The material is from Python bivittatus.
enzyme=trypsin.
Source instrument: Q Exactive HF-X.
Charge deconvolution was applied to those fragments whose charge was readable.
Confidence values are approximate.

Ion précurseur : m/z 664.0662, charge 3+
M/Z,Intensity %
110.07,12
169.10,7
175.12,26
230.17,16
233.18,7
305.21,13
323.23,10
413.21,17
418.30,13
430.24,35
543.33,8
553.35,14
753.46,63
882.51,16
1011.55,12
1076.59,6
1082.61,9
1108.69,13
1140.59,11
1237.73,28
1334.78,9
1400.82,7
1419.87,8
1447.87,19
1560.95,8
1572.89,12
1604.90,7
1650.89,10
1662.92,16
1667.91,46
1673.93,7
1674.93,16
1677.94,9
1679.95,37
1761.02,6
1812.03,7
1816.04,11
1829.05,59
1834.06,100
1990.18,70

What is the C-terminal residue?
Arginine (R).

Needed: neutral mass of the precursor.
1989.177 Da, from (m/z − 1.00728) × 3.

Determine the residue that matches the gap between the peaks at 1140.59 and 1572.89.
The distance between the peaks is 432.30, which fits the residue mass of lysine (K) with a TMTpro tag, 432.30.

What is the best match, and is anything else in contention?
(+304.21)-LK(+304.21)EEEPLLPASR, 99%

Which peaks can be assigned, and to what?
175.12  y1
305.21  whole tag
413.21  y4-NH3
418.30  b1
430.24  y4
543.33  y5
753.46  y7
882.51  y8
1011.55  y9
1108.69  b4
1140.59  y10
1237.73  b5
1334.78  b6
1419.87  a7
1447.87  b7
1560.95  b8
1572.89  y11
1990.18  p

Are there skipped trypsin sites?
1, located after K2.

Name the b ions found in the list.
b1, b4, b5, b6, b7 and b8.

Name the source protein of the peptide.
Direct IAP-binding protein with low pI (DIABLO, A0A9F2MX15), residues 215 to 226.

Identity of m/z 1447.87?
m/z 1447.87, ion b7, the first 7 residues (LKEEEPL), charge 1+.